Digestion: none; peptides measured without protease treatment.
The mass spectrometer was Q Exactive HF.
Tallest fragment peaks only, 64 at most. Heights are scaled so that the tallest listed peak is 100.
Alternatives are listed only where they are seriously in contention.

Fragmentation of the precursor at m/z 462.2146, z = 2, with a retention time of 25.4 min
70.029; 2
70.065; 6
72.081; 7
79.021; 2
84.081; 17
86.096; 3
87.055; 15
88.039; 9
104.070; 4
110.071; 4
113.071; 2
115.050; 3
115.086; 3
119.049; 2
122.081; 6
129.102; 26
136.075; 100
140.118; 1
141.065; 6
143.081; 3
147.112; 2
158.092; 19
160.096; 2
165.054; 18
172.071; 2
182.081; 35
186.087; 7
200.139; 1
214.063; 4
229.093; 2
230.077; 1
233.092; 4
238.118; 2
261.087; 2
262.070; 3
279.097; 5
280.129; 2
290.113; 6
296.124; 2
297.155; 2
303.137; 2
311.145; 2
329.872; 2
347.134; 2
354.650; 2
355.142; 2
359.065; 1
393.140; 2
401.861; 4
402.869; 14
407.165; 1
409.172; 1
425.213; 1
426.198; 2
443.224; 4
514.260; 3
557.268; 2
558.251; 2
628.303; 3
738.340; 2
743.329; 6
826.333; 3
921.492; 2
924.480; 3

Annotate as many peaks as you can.
| m/z | ion |
|---|---|
| 182.081 | y1 |
| 296.124 | y2 |
| 738.340 | y7 |
| 186.087 | b2 |
| 443.224 | b4 |
| 514.260 | b5 |
| 628.303 | b7 |
| 279.097 | y2-NH3 |
| 393.140 | y4-NH3 |
| 297.155 | b3-NH3 |
| 425.213 | b4-H2O |
| 426.198 | b4-NH3 |
| 87.055 | a1 |
| 158.092 | a2 |
| 115.050 | int GG |
| 172.071 | int GN |
| 200.139 | int AK |
| 229.093 | int GGN |
| 84.081 | immonium K-NH3 |
| 136.075 | immonium Y |

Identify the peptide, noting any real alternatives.
NAKEAGGNY
ID confidence: confident

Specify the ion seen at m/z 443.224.
Ion: b4. m/z: 443.224. Corresponds to the first 4 residues (NAKE), charge 1+.

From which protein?
Paired amphipathic helix protein Sin3a (SIN3A, Q96ST3, Homo sapiens), residues 341 to 349.

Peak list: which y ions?
y1, y2 and y7.